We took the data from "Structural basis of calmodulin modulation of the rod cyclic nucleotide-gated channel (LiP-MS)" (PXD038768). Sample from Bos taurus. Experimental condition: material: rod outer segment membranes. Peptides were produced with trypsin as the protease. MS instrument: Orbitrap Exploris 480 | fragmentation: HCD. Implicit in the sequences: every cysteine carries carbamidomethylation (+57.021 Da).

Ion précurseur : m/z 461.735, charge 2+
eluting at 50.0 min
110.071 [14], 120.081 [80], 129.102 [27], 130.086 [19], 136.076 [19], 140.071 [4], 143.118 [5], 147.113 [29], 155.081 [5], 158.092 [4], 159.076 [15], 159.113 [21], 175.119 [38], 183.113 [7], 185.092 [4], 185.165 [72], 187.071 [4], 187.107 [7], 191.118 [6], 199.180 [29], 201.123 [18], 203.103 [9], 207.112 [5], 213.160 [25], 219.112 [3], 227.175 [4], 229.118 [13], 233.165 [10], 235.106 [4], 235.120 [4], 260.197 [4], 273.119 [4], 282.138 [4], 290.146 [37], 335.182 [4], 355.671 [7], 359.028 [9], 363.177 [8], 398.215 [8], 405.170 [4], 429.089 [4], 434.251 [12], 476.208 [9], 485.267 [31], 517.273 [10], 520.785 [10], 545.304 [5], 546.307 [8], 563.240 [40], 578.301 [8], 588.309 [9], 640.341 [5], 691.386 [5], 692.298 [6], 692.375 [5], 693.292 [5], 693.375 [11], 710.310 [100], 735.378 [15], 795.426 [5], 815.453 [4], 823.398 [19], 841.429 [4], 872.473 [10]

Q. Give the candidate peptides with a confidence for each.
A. {"VLFSADDR": "99%"}

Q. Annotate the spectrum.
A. 710.31 is y_6; 120.08 is F immonium; 185.17 is a_2; 563.24 is y_5; 175.12 is y_1; 290.15 is y_2; 213.16 is b_2; 823.40 is y_7; 159.08 is internal-SA; 476.21 is y_4; 692.30 is y_6-H2O; 207.11 is internal-FS-CO; 187.07 is internal-AD; 158.09 is y_1-NH3; 273.12 is y_2-NH3; 405.17 is y_3; 235.11 is internal-FS

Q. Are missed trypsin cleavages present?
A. The peptide contains none.

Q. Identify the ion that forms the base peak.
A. For m/z 710.310, the assignment is y_6: the last 6 residues (FSADDR), charge 1+.